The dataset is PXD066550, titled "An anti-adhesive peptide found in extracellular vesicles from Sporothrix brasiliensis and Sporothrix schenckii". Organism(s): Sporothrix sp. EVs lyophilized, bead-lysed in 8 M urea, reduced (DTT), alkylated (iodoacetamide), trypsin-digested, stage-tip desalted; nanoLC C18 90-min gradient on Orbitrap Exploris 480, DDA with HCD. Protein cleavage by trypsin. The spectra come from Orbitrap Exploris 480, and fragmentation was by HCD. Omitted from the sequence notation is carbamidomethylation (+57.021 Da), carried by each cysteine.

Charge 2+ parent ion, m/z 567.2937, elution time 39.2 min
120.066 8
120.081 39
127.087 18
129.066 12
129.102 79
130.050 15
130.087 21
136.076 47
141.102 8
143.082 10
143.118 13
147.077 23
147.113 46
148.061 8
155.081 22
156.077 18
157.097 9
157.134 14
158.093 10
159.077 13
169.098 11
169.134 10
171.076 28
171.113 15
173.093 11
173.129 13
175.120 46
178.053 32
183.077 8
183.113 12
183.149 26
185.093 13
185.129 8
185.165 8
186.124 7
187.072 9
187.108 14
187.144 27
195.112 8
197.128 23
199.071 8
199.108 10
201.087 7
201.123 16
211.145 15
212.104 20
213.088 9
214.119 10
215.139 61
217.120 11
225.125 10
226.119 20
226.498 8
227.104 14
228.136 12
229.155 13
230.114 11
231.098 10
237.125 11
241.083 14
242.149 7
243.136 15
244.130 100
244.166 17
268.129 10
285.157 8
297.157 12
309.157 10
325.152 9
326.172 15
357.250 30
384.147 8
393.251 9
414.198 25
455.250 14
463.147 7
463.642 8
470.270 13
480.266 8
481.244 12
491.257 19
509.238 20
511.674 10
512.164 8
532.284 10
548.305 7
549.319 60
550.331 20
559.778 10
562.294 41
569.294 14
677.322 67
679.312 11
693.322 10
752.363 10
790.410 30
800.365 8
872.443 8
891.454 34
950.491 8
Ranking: {"ELTLDASSAAR": 0.99}
Modifications: none
Elemental formula: C46H80N14O19
Calculated monoisotopic mass: 1132.5724 Da
Precursor error: +0.4 ppm
Intensity explained: 22%
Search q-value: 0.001
Measured neutral mass: 1132.573 Da
Fragment annotation: 677.322: y7 | 215.139: a2 | 175.120: y1 | 562.294: y6 | 891.454: y9 | 790.410: y8 | 212.104: int(SAA-H2O) | 491.257: y5 | 326.172: b3-H2O | 243.136: b2 | 230.114: int(SAA) | 237.125: y5-H2O++ | 158.093: y1-NH3 | 225.125: b2-H2O